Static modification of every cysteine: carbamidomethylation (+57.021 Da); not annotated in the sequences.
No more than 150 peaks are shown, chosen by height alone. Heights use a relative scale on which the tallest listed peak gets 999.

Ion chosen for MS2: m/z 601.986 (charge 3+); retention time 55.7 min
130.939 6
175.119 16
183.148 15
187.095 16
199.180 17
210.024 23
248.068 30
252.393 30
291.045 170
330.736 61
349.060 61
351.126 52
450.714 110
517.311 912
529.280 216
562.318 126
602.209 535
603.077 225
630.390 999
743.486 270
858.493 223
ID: VCLGVVSCADILAVTAR - fairly confident, 90%
Mods: only the fixed ones; Theoretical neutral mass: 1802.9383 Da; Matched intensity: 65%; Backbone bonds with an ion: 6 of 16; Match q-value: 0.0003; Observed mass: 1802.936 Da; Stretches of unproven order: V1-V5, V6-A9, A13-A16
Labelled peaks:
- 175.12: y1
- 248.07: internal SC
- 517.31: y5
- 529.28: b5
- 630.39: y6
- 743.49: y7
- 858.49: y8

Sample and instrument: The digest was prepared with trypsin. Data acquired on Q Exactive.